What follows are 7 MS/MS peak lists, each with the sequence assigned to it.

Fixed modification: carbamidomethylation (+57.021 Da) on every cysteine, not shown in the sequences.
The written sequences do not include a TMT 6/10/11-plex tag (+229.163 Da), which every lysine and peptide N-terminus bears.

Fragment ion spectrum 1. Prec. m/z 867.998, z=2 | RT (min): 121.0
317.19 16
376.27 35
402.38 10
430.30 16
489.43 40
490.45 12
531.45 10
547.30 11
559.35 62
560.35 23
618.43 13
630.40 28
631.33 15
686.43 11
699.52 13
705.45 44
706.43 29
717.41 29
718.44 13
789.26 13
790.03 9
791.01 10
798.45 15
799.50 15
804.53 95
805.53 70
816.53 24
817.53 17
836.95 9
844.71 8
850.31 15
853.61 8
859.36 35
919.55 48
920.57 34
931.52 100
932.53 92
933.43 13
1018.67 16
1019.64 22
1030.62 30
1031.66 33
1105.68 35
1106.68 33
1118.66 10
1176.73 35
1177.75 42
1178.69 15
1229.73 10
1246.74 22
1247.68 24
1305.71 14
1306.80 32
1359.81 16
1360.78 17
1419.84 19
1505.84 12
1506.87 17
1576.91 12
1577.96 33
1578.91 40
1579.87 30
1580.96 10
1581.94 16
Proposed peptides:
1. SIEASVDVSELK (confidence 0.99)
Formula: C70[13C]8H133N15[15N]2O26 | Explained intensity: 55% | Source protein: Protein AHNAK2 (AHNAK2, Q8IVF2) | Species: Homo sapiens
Fragment annotation: 317.19 b1, 376.27 y1, 402.38 a2, 430.30 b2, 489.43 y2, 490.45 y2 M+1, 531.45 a3, 559.35 b3, 560.35 b3 M+1, 618.43 y3, 630.40 b4, 631.33 b4 M+1, 699.52 b5-H2O, 705.45 y4, 717.41 b5, 718.44 b5 M+1, 798.45 b6-H2O, 804.53 y5, 816.53 b6, 859.36 prec-H2O^2, 919.55 y6, 920.57 y6 M+1, 931.52 b7, 1018.67 y7, 1030.62 b8, 1105.68 y8, 1176.73 y9, 1246.74 b10, 1305.71 y10, 1359.81 b11, 1360.78 b11 M+1

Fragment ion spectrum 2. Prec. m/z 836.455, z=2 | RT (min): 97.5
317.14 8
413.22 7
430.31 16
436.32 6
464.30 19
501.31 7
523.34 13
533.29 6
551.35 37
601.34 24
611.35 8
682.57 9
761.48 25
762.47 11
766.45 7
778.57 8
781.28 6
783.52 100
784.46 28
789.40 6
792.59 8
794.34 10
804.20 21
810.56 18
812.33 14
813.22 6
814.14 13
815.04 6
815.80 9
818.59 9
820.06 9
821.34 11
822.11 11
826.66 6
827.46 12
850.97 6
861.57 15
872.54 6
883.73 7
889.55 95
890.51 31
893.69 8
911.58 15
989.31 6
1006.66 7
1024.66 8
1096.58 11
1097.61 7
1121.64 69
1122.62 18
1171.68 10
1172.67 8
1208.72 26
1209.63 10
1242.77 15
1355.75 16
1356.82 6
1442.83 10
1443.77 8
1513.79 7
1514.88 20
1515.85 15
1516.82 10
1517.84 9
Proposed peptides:
1. SFSPLQPGQAPTGR (confidence 0.99)
Formula: C71[13C]4H119N20[15N]O22 | Explained intensity: 67% | Source protein: Autophagy-related protein 9A (ATG9A, Q7Z3C6) | Species: Homo sapiens
Fragment annotation: 317.14 b1, 413.22 y4-NH3, 430.31 y4, 436.32 a2, 464.30 b2, 501.31 y5, 523.34 a3, 533.29 b3-H2O, 551.35 b3, 611.35 y6-H2O, 761.48 b5, 762.47 b5 M+1, 766.45 y8-NH3, 783.52 y8, 784.46 y8 M+1, 827.46 prec-H2O^2, 861.57 a6, 872.54 b6-NH3, 889.55 b6, 890.51 b6 M+1, 911.58 y9, 1006.66 y10-H2O, 1024.66 y10, 1121.64 y11, 1122.62 y11 M+1, 1171.68 b9, 1172.67 b9 M+1, 1208.72 y12, 1209.63 y12 M+1, 1242.77 b10, 1355.75 y13, 1356.82 y13 M+1

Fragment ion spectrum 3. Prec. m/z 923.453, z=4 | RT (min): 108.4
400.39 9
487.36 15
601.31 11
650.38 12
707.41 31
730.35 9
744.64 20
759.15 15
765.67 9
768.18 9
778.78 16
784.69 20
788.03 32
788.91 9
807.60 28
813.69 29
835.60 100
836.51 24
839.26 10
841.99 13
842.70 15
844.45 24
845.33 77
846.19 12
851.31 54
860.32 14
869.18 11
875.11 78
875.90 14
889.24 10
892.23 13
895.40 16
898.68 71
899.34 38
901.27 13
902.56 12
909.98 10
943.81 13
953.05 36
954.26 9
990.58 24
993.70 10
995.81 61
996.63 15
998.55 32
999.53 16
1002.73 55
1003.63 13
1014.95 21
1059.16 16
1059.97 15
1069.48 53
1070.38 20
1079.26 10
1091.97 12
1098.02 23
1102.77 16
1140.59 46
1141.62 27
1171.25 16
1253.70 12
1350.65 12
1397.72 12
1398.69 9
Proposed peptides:
1. TMVNISDQTMHSIPTSPSHGSIAAYQGYSPQR (confidence 0.99)
Formula: C155[13C]4H249N44[15N]O52S2 | Explained intensity: 66% | Source protein: Pleckstrin homology domain-containing family A member 5 (PLEKHA5, Q9HAU0) | Species: Homo sapiens
Fragment annotation: 400.39 y3, 487.36 y4, 650.38 y5, 707.41 y6, 744.64 b11^2, 765.67 b19^3, 768.18 y14^2, 784.69 b20^3, 788.03 b12^2, 813.69 b21^3, 835.60 y7, 836.51 y7 M+1, 844.45 b13^2, 860.32 y16^2, 875.11 b23^3, 898.68 b24^3, 901.27 y25^3, 943.81 b15^2, 953.05 b25^3, 990.58 b7, 995.81 b26^3, 998.55 y8, 999.53 y8 M+1, 1002.73 y19^2, 1059.16 y20^2, 1069.48 y9, 1070.38 y9 M+1, 1079.26 b18^2, 1102.77 y21^2, 1140.59 y10, 1141.62 y10 M+1, 1171.25 y22^2, 1253.70 y11, 1350.65 b10, 1397.72 y13, 1398.69 y13 M+1

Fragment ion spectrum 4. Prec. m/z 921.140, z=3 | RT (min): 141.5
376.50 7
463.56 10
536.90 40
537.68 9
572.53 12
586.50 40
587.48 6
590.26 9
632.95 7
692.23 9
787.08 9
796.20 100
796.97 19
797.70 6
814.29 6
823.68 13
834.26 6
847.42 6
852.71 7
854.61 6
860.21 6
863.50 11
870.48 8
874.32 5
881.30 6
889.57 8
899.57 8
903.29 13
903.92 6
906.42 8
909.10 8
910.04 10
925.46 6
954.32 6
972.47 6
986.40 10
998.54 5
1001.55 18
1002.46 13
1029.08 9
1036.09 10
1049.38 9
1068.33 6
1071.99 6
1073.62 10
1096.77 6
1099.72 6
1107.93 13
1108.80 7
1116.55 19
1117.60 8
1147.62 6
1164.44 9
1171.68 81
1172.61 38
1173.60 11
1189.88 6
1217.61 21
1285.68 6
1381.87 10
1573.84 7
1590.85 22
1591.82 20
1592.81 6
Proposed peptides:
1. IENPNQFVPLYTDPQEVLEMR (confidence 0.90)
Formula: C121[13C]4H194N29[15N]O38S | Explained intensity: 59% | Source protein: Beta-adducin (ADD2, P35612) | Species: Homo sapiens
Fragment annotation: 536.90 b7^2, 586.50 b3 or b8^2, 787.08 y13-H2O^2, 796.20 y13^2, 823.68 b12^2, 910.04 y15-H2O^2, 925.46 b6, 1001.55 y8, 1002.46 y8 M+1, 1107.93 b17^2, 1116.55 y9, 1117.60 y9 M+1, 1164.44 b18^2, 1171.68 b8, 1172.61 b8 M+1, 1217.61 y10, 1381.87 b10, 1573.84 y13-NH3, 1590.85 y13, 1591.82 y13 M+1

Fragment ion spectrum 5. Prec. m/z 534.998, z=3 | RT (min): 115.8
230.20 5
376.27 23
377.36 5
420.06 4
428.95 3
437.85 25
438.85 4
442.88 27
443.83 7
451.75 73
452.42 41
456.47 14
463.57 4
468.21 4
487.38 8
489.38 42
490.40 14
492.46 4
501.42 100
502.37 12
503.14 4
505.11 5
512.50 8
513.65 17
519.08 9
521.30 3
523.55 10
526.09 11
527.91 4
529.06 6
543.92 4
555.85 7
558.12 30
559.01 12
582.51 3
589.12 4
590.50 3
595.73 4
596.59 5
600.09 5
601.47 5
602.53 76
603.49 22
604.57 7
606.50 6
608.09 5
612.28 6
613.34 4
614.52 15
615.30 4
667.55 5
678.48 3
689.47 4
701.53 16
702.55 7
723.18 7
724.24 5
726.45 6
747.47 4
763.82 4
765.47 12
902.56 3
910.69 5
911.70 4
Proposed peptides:
1. YVWSHVILK (confidence 0.99)
Formula: C73[13C]8H125N15[15N]2O16 | Explained intensity: 58% | Source protein: CXADR-like membrane protein (CLMP, Q9H6B4) | Species: Homo sapiens
Fragment annotation: 376.27 y1, 377.36 y1 M+1, 442.88 b5-H2O^2, 451.75 b5^2, 489.38 y2, 490.40 y2 M+1, 501.42 b6^2, 558.12 b7^2, 602.53 y3, 603.49 y3 M+1, 614.52 b8^2, 678.48 b3, 701.53 y4, 702.55 y4 M+1, 765.47 b4, 902.56 b5

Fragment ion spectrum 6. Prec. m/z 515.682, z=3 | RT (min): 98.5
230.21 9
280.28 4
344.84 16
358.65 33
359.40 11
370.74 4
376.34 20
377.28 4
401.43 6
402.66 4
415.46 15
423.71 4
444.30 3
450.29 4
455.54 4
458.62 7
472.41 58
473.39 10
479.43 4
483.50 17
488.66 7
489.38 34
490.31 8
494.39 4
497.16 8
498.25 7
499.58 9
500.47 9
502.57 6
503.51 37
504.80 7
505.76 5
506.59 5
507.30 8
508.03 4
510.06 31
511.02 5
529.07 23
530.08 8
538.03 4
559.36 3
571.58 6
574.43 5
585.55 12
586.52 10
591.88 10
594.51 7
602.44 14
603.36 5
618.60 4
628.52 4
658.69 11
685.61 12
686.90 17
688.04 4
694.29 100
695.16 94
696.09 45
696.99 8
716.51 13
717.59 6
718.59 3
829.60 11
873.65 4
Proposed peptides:
1. KELNILK (confidence 0.95)
Formula: C63[13C]12H132N13[15N]3O17 | Explained intensity: 32% | Source protein: Homeobox protein cut-like 1 (CUX1, P39880) | Species: Homo sapiens
Fragment annotation: 358.65 y4^2 or b2^2, 376.34 y1, 377.28 y1 M+1, 415.46 y5^2 or b3^2, 472.41 b4^2, 489.38 y2, 490.31 y2 M+1, 510.06 prec-H2O^3, 529.07 b5^2, 585.55 b6^2, 602.44 y3, 603.36 y3 M+1, 716.51 b2 or y4, 829.60 y5 or b3

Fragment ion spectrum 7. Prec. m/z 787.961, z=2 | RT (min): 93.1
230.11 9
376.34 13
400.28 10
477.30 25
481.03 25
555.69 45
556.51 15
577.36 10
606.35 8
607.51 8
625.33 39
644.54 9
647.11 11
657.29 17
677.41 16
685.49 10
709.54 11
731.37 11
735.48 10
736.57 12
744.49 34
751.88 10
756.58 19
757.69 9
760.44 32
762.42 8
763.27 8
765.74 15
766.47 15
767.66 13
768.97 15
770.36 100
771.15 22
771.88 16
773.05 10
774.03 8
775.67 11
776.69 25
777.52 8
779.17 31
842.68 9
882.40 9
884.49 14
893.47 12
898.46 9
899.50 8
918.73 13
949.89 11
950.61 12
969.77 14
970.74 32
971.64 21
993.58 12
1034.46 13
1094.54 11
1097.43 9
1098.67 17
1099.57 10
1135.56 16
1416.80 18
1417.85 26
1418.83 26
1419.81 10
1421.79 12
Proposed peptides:
1. GLQEQIAETK (confidence 0.90)
Formula: C63[13C]8H121N15[15N]2O22 | Explained intensity: 16% | Source protein: GRIP and coiled-coil domain-containing protein 1 (GCC1, Q96CN9) | Species: Homo sapiens
Fragment annotation: 376.34 y1, 400.28 b2, 477.30 y2, 606.35 y3, 657.29 b4, 677.41 y4, 779.17 prec-H2O^2, 898.46 b6, 918.73 y6, 1098.67 b8, 1099.57 b8 M+1

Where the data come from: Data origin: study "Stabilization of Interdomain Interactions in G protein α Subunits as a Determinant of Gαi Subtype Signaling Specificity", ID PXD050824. Material from Homo sapiens was analysed. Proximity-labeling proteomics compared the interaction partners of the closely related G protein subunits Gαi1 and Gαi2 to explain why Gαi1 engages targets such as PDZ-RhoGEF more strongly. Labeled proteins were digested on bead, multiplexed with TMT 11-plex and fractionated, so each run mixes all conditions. Digested with trypsin. MS instrument: Orbitrap Fusion | fragmentation: CID. MS2 resolution: low (0.5 m/z tolerance).